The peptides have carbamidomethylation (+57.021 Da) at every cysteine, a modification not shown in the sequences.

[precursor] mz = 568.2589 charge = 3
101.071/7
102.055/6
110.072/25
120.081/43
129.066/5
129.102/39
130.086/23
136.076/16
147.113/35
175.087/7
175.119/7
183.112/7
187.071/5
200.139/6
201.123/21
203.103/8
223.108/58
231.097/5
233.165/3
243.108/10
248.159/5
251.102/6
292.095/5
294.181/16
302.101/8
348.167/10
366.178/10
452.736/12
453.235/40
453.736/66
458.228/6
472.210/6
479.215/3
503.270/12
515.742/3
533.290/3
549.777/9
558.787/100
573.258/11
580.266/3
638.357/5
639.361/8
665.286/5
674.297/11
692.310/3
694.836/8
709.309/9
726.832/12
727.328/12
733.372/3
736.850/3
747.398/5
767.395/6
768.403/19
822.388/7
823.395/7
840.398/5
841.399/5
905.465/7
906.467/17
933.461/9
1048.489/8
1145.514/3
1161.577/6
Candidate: SYGSM[+15.9949]LDGESDELKR 0.90
Modifications: oxidation on M5; Formula: C69H111N19O29S; Calculated monoisotopic mass: 1701.7516 Da; Error: +1.9 ppm; Backbone bonds with an ion: 6 of 14
Fragment ions: a2 (223.11), imm Y (136.08), y13²⁺ M+1 (727.33), y13²⁺ (726.83), y8 (933.46), y9 (1048.49), y13-CH4SO²⁺ (694.84), y1 (175.12), y3-NH3²⁺ (200.14), b2 (251.10), y10 (1161.58), y8-H2O²⁺ (458.23), imm E (102.06), y6 (747.40), y9-H2O²⁺ (515.74)

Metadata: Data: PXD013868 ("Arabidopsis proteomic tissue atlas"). Biological source: Arabidopsis thaliana. Experimental condition: strain: Columbia-0; genotype: wild type. The protease used was trypsin. Acquired on Q Exactive HF with HCD.